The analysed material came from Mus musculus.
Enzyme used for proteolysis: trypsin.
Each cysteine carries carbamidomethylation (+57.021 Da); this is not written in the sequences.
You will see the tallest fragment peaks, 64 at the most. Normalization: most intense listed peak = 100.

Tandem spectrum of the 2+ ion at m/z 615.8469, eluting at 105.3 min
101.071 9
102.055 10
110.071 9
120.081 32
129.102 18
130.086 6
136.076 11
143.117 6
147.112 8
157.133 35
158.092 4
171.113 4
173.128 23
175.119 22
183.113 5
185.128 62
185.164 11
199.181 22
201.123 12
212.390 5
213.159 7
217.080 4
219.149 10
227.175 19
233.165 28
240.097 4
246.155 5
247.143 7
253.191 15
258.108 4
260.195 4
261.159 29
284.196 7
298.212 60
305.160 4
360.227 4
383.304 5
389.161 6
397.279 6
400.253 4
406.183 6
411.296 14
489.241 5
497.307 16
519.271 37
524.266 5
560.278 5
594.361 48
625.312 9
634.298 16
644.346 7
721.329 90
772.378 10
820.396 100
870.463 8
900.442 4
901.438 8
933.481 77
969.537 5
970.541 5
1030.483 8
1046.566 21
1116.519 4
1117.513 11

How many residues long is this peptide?
The peptide is 11 residues long.

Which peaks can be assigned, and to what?
175.119,y1 +R
246.155,y2 +A
406.183,y3 +C
519.271,y4 +L
634.298,y5 +D
721.329,y6 +S
820.396,y7 +V
933.481,y8 +L
1046.566,y9 +I
185.128,b2 +AL
298.212,b3 +I
411.296,b4 +L
158.092,y1-NH3
389.161,y3-NH3
157.133,a2
383.304,a4
185.164,internal LV-CO
199.181,internal LI-CO
213.159,internal LV
227.175,internal LI

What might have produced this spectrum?
ALILVSDLCAR
Estimated probability: 0.99
Could also be: none close

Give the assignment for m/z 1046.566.
m/z 1046.566 represents y9, namely the last 9 residues (ILVSDLCAR), charge 1+.

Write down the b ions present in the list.
b2, b3 and b4.

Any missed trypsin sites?
No.

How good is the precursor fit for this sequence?
Since the calculated m/z is 615.8474, the error works out to -0.8 ppm.